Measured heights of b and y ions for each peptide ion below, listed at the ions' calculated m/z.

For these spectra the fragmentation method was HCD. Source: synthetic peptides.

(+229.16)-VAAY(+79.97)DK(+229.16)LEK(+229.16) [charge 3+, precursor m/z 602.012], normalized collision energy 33
329.239 31 b1
376.276 19 y1
400.276 10 b2
471.313 3 b3
488.334 100 y4(2+)
505.318 10 y2
545.847 2 y5(2+)
593.817 13 b6(2+)
618.402 8 y3
650.359 10 b7(2+)
667.362 3 y6(2+)
702.881 15 y7(2+)
714.881 11 b8(2+)
738.399 49 y8(2+)
829.369 29 b5

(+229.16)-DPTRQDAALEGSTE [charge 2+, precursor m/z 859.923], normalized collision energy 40
148.060 18 y1
249.108 25 y2
336.140 2 y3
345.197 100 b1
507.264 22 b7(2+)
522.204 1 y5
542.783 33 b8(2+)
543.298 19 b3
599.325 25 b9(2+)
635.288 3 y6
663.846 32 b10(2+)
692.357 21 b11(2+)
699.399 4 b4
735.873 9 b12(2+)
827.457 2 b5
942.484 13 b6
1013.521 5 b7
1084.558 13 b8
1176.549 2 y11
1197.642 4 b9
1277.597 1 y12
1326.685 4 b10
1374.650 44 y13
1383.707 3 b11

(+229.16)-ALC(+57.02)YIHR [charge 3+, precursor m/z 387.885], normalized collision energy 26
156.593 14 y2(2+)
175.119 41 y1
213.135 13 y3(2+)
294.666 9 y4(2+)
301.207 32 b1
312.178 100 y2
374.682 7 y5(2+)
414.291 77 b2
425.262 78 y3
574.322 90 b3
588.325 58 y4
737.385 39 b4
748.356 8 y5
850.469 6 b5

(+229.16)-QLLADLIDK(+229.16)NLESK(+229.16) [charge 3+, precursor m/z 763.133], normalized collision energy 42
358.229 100 b1
376.276 20 y1
463.308 36 y2
471.313 54 b2
584.397 30 b3
588.871 43 y6(2+)
592.350 16 y3
646.385 6 y7(2+)
655.434 12 b4
702.927 4 y8(2+)
705.434 11 y4
734.961 3 b9(2+)
759.469 14 y9(2+)
770.461 42 b5
791.982 6 b10(2+)
816.982 3 y10(2+)
819.477 12 y5
848.524 2 b11(2+)
852.501 6 y11(2+)
883.545 11 b6
909.043 4 y12(2+)
913.045 3 b12(2+)
956.561 2 b13(2+)
965.585 6 y13(2+)
996.629 4 b7
1111.656 9 b8
1176.735 2 y6
1291.762 3 y7
1404.846 1 y8

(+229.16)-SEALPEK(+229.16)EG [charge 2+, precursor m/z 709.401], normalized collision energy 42
317.202 18 b1
446.245 61 b2
517.282 100 b3
562.340 24 y3
607.363 6 b7(2+)
630.366 57 b4
671.885 5 b8(2+)
691.382 7 y4
727.419 2 b5
788.435 87 y5
856.461 9 b6
901.519 11 y6
972.556 6 y7
1101.599 3 y8

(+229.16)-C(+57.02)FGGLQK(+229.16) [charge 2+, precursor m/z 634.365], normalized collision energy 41
376.276 80 y1
390.201 100 b1
439.768 7 y6(2+)
504.334 44 y2
537.269 27 b2
594.291 21 b3
651.312 63 b4
674.440 25 y4
731.461 38 y5
764.396 42 b5
878.530 31 y6
892.455 39 b6

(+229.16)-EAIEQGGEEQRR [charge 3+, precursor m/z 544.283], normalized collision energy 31
166.114 2 y2(2+)
175.119 28 y1
230.143 35 y3(2+)
294.664 19 y4(2+)
331.220 5 y2
359.213 10 b1
387.696 5 y6(2+)
416.207 9 y7(2+)
430.250 39 b2
459.279 4 y3
480.236 82 y8(2+)
543.334 97 b3
588.321 3 y4
601.300 6 y10(2+)
636.818 29 y11(2+)
672.377 100 b4
728.865 54 b11(2+)
774.385 3 y6
800.435 10 b5
831.407 7 y7
857.457 5 b6
914.478 5 b7
1043.521 10 b8
1172.563 15 b9

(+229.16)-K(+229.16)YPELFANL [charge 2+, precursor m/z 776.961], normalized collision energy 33
132.102 1 y1
246.145 17 y2
317.182 4 y3
464.250 3 y4
488.797 52 b4(2+)
545.339 70 b5(2+)
587.428 14 b1
618.873 100 b6(2+)
654.392 93 b7(2+)
711.413 65 b8(2+)
750.491 12 b2
803.430 3 y7
966.493 1 y8
976.587 6 b4
1089.671 8 b5
1236.739 6 b6
1307.776 5 b7

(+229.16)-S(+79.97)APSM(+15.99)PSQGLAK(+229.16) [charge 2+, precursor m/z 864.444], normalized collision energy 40
376.276 100 y1
397.169 53 b1
447.313 74 y2
468.206 7 b2
560.397 24 y3
617.418 60 y4
745.477 17 y5
832.509 13 y6
929.562 69 y7

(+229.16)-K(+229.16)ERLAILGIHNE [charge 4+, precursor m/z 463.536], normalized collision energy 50
148.060 21 y1
262.103 13 y2
291.529 32 b3(3+)
294.218 13 b1(2+)
329.223 13 b4(3+)
352.903 36 b5(3+)
358.739 23 b2(2+)
390.597 17 b6(3+)
399.162 11 y3
436.790 45 b3(2+)
447.299 18 b8(3+)
493.332 32 b4(2+)
528.850 100 b5(2+)
585.392 55 b6(2+)
587.428 6 b1
641.934 26 b7(2+)
670.445 36 b8(2+)
716.471 7 b2
872.572 2 b3
985.656 6 b4
1056.693 4 b5

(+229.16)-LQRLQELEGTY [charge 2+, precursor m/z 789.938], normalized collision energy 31
182.081 18 y1
283.129 12 y2
340.150 3 y3
343.254 10 b1
434.782 8 b5(2+)
469.193 3 y4
471.313 6 b2
499.303 36 b6(2+)
555.845 17 b7(2+)
582.277 3 y5
620.367 100 b8(2+)
627.414 6 b3
648.877 44 b9(2+)
699.401 73 b10(2+)
711.320 1 y6
740.498 5 b4
868.557 8 b5
997.599 18 b6
1108.563 4 y9
1110.683 14 b7
1236.622 11 y10
1239.726 19 b8
1296.747 12 b9
1397.795 3 b10

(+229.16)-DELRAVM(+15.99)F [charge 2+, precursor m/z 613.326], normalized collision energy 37
166.086 29 y1
313.122 18 y2
345.197 60 b1
372.216 73 b4(2+)
407.735 27 b5(2+)
412.190 4 y3
457.269 47 b6(2+)
474.240 100 b2
530.787 16 b7(2+)
587.324 51 b3
743.425 4 b4
752.412 9 y6
814.462 7 b5
881.455 9 y7
913.530 5 b6

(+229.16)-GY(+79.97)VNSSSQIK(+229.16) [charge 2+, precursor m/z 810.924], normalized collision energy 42
287.192 41 b1
376.276 100 y1
489.360 33 y2
530.221 54 b2
617.418 11 y3
629.290 15 b3
704.450 15 y4
743.333 30 b4
791.482 11 y5
830.365 7 b5
878.514 10 y6
917.397 4 b6
992.557 10 y7
1004.429 5 b7
1091.626 5 y8
1132.487 9 b8
1245.571 4 b9

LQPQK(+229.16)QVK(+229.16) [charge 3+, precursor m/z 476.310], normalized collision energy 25
242.150 17 b2
376.276 7 y1
475.344 3 y2
480.834 6 y4(2+)
544.863 3 y5(2+)
593.390 100 y6(2+)
603.403 3 y3